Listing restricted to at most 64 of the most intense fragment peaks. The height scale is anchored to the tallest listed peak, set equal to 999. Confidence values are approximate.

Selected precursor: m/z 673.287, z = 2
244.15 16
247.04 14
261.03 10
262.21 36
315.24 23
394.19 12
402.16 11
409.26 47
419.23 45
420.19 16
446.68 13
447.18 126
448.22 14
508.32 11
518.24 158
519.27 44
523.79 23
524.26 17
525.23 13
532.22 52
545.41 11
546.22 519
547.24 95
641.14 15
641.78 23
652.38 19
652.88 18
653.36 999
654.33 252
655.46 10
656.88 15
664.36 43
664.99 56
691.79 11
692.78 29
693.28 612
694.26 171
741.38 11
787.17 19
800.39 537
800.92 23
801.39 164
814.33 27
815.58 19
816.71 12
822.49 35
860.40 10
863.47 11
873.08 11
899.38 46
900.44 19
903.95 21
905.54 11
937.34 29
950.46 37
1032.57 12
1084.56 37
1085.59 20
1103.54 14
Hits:
1. [Gln->pyro-Glu]-QGMFVM[Oxidation]PFM[Oxidation]SR (99%)
Molecular formula: C59H88N14O16S3
Theoretical neutral mass: 1344.5665 Da
Neutral mass: 1344.559 Da
Order not shown by the fragments: Q1-M3, P7-F8, S10-R11
Assignments: 262.21 -> y2, 409.26 -> y3, 419.23 -> a4, 447.18 -> b4, 448.22 -> b4 isotope, 518.24 -> a5, 523.79 -> y8^2, 546.22 -> b5, 547.24 -> b5 isotope, 653.36 -> y5, 654.33 -> y5 isotope, 664.36 -> parent-H2O^2, 693.28 -> b6, 694.26 -> b6 isotope, 800.39 -> y6, 899.38 -> y7, 900.44 -> y7 isotope, 937.34 -> b8, 1084.56 -> b9, 1085.59 -> b9 isotope

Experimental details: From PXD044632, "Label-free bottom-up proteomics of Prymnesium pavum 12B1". Biological source: Prymnesium parvum. Conditions of this sample: strain: 12B1; material: lyophilized cell pellet; extract: tryptic peptides (urea/SDS lysate). Protein digestion was performed with trypsin. These are CID spectra acquired on Orbitrap Fusion. MS2 resolution: low (0.5 m/z tolerance).